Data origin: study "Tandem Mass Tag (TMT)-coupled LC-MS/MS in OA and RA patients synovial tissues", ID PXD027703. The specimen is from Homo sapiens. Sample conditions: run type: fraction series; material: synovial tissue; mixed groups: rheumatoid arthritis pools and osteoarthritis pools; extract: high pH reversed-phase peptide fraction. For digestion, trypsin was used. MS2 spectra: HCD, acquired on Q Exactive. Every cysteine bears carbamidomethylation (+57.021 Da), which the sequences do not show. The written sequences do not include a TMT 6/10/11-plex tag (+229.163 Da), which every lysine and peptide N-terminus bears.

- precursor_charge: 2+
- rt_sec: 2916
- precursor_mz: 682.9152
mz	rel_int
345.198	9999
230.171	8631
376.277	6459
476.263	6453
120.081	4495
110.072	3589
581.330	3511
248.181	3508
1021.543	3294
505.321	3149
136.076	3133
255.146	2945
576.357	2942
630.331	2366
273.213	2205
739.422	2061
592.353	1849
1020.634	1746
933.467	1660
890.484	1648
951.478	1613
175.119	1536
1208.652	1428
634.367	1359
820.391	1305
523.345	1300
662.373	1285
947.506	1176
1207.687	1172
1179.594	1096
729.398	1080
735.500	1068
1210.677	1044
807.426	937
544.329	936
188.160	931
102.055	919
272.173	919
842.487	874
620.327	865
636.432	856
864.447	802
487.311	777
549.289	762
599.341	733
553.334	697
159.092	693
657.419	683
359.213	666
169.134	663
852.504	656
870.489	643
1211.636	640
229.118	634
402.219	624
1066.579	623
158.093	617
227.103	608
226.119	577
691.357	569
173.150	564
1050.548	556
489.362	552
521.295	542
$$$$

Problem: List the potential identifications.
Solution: N[Deamidated]GLDVLFK
Match probability: 99%

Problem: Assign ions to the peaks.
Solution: 120.081 [F immonium], 230.171 [tag ion], 345.198 [b1+], 376.277 [y1+], 402.219 [b2+], 487.311 [a3+], 523.345 [y2+], 630.331 [b4+], 636.432 [y3+], 729.398 [b5+], 735.500 [y4+], 842.487 [b6+], 1020.634 [y7+]

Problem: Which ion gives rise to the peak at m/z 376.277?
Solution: The ion y1+ gives the peak at m/z 376.277; it corresponds to the last residue (K), charge 1+.

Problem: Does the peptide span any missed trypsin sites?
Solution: No missed sites.

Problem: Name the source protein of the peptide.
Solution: Mitochondrial 2-oxoglutarate/malate carrier protein (SLC25A11, Q02978), residues 261 to 268.

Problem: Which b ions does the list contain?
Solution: b1, b2, b4, b5 and b6.